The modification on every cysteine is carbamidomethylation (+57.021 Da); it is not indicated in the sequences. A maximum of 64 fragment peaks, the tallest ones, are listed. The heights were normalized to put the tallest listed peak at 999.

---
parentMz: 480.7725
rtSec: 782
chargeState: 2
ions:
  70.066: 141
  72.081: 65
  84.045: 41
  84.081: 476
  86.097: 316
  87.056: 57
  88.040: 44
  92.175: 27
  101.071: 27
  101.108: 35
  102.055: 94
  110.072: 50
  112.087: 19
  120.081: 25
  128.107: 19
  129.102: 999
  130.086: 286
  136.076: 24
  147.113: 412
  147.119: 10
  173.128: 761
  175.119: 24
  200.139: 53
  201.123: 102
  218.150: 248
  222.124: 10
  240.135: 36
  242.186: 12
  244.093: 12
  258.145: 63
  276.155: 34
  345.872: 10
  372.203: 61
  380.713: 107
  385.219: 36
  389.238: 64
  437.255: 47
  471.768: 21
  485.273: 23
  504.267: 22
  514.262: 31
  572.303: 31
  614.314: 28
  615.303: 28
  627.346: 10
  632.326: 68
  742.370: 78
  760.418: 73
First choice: SLKQDLEK (prob. 0.99)
Modified residues: none; Theoretical neutral mass: 959.5288 Da; Error: +1.8 ppm; Cleavages seen: 7 of 7; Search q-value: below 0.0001; Taxon: Aliivibrio salmonicida; Observed mass: 959.530 Da; Order not shown by the fragments: none
Explained peaks:
84.045 → immonium E-H2O
84.081 → immonium K-NH3
86.097 → immonium L/I
88.040 → immonium D
101.071 → immonium Q
101.108 → immonium K
102.055 → immonium E
129.102 → y1-H2O
130.086 → y1-NH3
147.113 → y1
173.128 → a2
201.123 → b2
242.186 → int. LK
244.093 → int. QD
258.145 → y2-H2O
276.155 → y2
372.203 → y6-NH3²⁺
380.713 → y6²⁺
389.238 → y3
437.255 → y7²⁺
471.768 → prec-H2O²⁺
485.273 → int. LKQD
504.267 → y4
572.303 → b5
614.314 → y5-H2O
615.303 → y5-NH3
632.326 → y5
760.418 → y6

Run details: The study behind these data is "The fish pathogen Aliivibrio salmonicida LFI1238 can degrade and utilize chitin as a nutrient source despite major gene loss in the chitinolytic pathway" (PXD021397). Organism(s): Aliivibrio salmonicida LFI1238. Experimental condition: strain: LFI1238; medium: minimal medium with 1% beta-chitin as sole carbon source; time: mid-exponential phase. The digesting enzyme was trypsin. Run on Q Exactive, fragmented with HCD.